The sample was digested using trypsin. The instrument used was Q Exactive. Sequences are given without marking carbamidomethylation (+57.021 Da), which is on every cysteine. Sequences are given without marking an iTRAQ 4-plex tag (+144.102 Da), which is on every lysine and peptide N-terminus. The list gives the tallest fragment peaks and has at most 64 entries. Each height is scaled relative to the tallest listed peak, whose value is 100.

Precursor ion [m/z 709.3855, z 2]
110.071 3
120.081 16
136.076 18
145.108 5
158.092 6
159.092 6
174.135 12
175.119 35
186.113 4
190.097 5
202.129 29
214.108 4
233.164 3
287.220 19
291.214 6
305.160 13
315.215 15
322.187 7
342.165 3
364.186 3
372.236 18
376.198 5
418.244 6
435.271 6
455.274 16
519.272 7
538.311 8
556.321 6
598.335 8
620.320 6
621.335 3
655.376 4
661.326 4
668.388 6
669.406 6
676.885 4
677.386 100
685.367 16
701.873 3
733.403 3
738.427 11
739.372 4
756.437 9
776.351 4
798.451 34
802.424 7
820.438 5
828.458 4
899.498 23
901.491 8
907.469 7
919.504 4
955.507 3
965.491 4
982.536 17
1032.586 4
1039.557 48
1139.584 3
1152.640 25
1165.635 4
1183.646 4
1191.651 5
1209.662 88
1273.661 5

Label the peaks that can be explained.
175.119	y1+
322.187	y2+
435.271	y3+
598.335	y4+
685.367	y5+
798.451	y6+
899.498	y7+
202.129	b1+
315.215	b2+
372.236	b3+
519.272	b4+
620.320	b5+
733.403	b6+
820.438	b7+
158.092	y1-NH3+
305.160	y2-NH3+
418.244	y3-NH3+
982.536	y8-CH4SO+
1039.557	y9-CH4SO+
1152.640	y10-CH4SO+
455.274	b4-CH4SO+
556.321	b5-CH4SO+
669.406	b6-CH4SO+
756.437	b7-CH4SO+
802.424	b7-H2O+
919.504	b8-CH4SO+
965.491	b8-H2O+
1032.586	b9-CH4SO+
174.135	a1+
287.220	a2+
677.386	p-CH4SO++
364.186	internal-LSY
120.081	imm F
136.076	imm Y
145.108	whole tag

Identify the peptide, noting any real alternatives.
GLGM[Oxidation]TLSYLFR - 0.99

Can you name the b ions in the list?
b1, b2, b3, b4, b5, b6 and b7.

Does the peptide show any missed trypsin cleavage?
Missed cleavages: none.

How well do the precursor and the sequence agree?
Taking 709.3851 as the calculated m/z, the error equals +0.5 ppm.